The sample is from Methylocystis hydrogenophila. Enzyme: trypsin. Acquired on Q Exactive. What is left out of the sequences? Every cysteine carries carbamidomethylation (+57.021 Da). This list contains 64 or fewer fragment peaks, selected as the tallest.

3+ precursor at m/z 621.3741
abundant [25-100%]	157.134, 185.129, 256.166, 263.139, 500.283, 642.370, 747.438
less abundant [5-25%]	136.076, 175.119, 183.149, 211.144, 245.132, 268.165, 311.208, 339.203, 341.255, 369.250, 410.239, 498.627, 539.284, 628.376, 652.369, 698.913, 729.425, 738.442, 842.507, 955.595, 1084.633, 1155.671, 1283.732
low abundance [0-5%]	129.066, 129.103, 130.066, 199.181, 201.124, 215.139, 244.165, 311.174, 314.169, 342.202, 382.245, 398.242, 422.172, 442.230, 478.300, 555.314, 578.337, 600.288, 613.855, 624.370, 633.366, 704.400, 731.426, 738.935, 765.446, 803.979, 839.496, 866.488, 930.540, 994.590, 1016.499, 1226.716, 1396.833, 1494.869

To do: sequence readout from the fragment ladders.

A neutral mass of 1861.100 Da follows from the precursor at m/z 621.3741 with charge 3+.

The y-ion series, read from the C-terminus, with a start of 19.018 (water plus a proton):
y1 175.119: +156.101 = R
y ion 500.283: +325.164 = residues not identified by this step
y ion 628.376: +128.093 = K
y ion 729.425: +101.049 = T
y ion 842.507: +113.082 = L/I
y ion 955.595: +113.088 = L/I
y ion 1084.633: +129.038 = E
y ion 1155.671: +71.038 = A
y ion 1226.716: +71.045 = A
y ion 1283.732: +57.016 = G
From the last y ion to the intact peptide (MH+): 578.38 = residues not identified by this step

b series, reading in from the N-terminus, initial value a proton (1.007):
b2 185.129: +184.122 = maybe A + L/I; order not shown
b3 256.166: +71.037 = A
b4 369.250: +113.084 = L/I

Across the two ladders, b 369.250 to the complement of y 1283.732: 210.13 = maybe L/I + P; order not shown

So far the sequence reads <184.122>AL<210.13>GAAELLTK<325.164>R, with masses in place of the unread parts. Each L may be isoleucine.

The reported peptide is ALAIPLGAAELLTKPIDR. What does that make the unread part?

AL weighs 184.121, for the gap of 184.122.
PL weighs 210.137, for the gap of 210.13.
PID weighs 325.164, for the gap of 325.164.
Whole peptide: calculated 1861.104 Da, measured 1861.100.

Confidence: 99%
Fragment assignments: int GA at 129.066, a2 at 157.134, y1 at 175.119, int IP-CO at 183.149, b2 at 185.129, int IP at 211.144, int LT at 215.139, b3 at 256.166, int PLG at 268.165, int AEL at 314.169, int PLGA at 339.203, a4 at 341.255, b4 at 369.250, int PLGAA at 410.239, y8^2 at 478.300, y4 at 500.283, int PLGAAE at 539.284, y10^2 at 578.337, y11^2 at 613.855, y5 at 628.376, y12-H2O^2 at 633.366, y12^2 at 642.370, y13^2 at 698.913, y6 at 729.425, y14^2 at 747.438, y15^2 at 803.979, y16^2 at 839.496, y7 at 842.507, y8 at 955.595, y9 at 1084.633, y10 at 1155.671, y11 at 1226.716, y12 at 1283.732